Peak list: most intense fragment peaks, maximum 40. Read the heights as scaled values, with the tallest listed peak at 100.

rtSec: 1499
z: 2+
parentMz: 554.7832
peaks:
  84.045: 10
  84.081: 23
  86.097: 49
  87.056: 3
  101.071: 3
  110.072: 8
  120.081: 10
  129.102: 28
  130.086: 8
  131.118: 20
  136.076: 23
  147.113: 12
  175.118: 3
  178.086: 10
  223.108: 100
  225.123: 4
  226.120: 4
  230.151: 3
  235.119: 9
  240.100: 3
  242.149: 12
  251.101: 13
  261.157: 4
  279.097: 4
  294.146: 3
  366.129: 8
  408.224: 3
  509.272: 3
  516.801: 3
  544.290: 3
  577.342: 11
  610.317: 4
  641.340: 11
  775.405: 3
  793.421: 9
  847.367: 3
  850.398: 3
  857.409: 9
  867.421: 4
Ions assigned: 147.113 y1 +K | 261.157 y2 +N | 408.224 y3 +F | 509.272 y4 +T | 610.317 y5 +T | 867.421 y7 +QE | 242.149 b2 +LQ | 129.102 y1-H2O | 130.086 y1-NH3 | 850.398 y7-NH3 | 225.123 b2-NH3 | 84.045 Imm-E-H2O | 84.081 Imm-K-NH3 | 86.097 Imm-L/I | 87.056 Imm-N | 101.071 Imm-Q | 120.081 Imm-F
Match: LQQETTFNK (0.99)
Modified residues: none
Calculated mass: 1107.5560 Da
Precursor error: -3.8 ppm
Intensity explained: 41%
Cleavages seen: 6 of 8
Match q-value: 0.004
Neutral mass: 1107.552 Da

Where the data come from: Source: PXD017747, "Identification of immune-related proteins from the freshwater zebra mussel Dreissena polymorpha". Source species: Dreissena polymorpha. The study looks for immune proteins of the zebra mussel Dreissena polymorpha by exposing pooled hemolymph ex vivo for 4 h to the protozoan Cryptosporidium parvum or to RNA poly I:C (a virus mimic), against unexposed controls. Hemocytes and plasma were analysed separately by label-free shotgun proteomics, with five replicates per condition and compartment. Cleaved with trypsin. Note that the instrument was Q Exactive HF.